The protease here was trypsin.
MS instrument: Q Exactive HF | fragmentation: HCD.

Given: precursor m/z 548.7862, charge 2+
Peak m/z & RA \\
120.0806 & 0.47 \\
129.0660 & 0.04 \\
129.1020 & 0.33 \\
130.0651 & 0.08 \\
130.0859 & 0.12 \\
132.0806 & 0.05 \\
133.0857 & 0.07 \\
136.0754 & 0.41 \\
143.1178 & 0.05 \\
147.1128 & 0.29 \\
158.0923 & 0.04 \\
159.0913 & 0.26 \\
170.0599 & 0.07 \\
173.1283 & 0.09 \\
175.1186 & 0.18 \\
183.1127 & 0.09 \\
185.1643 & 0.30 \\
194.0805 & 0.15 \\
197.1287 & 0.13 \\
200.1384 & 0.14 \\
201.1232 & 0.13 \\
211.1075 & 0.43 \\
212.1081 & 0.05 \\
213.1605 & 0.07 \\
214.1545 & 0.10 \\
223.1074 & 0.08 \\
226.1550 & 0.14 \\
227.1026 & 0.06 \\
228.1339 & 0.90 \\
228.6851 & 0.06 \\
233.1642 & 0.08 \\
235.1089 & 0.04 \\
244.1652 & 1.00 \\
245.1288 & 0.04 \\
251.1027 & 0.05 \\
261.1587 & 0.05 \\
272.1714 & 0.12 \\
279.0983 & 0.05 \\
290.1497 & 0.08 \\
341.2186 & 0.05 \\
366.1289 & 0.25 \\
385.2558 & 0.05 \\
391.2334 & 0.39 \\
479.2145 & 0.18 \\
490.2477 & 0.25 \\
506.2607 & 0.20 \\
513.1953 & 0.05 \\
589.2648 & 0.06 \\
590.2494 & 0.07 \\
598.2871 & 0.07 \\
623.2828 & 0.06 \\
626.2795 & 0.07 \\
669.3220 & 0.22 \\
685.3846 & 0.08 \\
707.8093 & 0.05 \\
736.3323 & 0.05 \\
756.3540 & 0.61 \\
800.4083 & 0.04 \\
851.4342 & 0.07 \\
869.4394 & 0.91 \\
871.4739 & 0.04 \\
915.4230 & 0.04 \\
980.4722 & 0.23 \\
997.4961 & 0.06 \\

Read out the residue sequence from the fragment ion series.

The precursor has m/z 548.7862 and charge 2+, which gives a neutral mass of 1095.558 Da.

The y ions, taken from the C-terminus, build up from water plus a proton (19.018):
y1 147.1128: +128.0950 = K
y2 244.1652: +97.0524 = P
y3 391.2334: +147.0682 = F
y4 506.2607: +115.0273 = D
y5 669.3220: +163.0613 = Y
y6 756.3540: +87.0320 = S
y7 869.4394: +113.0854 = L/I
y8 997.4961: +128.0567 = Q
MH+ - last y ion: 99.07 = V

In the b series, reading runs from the N-terminus and begins at a proton (1.007):
b2 228.1339: +227.1266 = a gap that may be A + R, or L/I + N, or Q + V (this step gives no order)
b3 341.2186: +113.0847 = L/I

Calculated mass 1095.560 Da; matched peptide VQLSYDFPK. The mass differences alone cannot distinguish L from I.

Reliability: 0.99
Assignments:
ion	m/z
y1 +K	147.1128
y2 +P	244.1652
y3 +F	391.2334
y4 +D	506.2607
y5 +Y	669.3220
y6 +S	756.3540
y7 +L	869.4394
y8 +Q	997.4961
b2 +VQ	228.1339
b3 +L	341.2186
y1-18	129.1020
y1-17	130.0859
y2-18	226.1550
y7-18	851.4342
y8-17	980.4722
y8-18^2	490.2477
b2-17	211.1075
a2	200.1384
int. LS-28	173.1283
int. LS-18	183.1127
int. LS	201.1232
int. SY-28	223.1074
int. FP	245.1288
int. SY	251.1027
int. YD	279.0983
int. SYD	366.1289
int. LSYD	479.2145
int. SYDF	513.1953
imm. F	120.0806
imm. Y	136.0754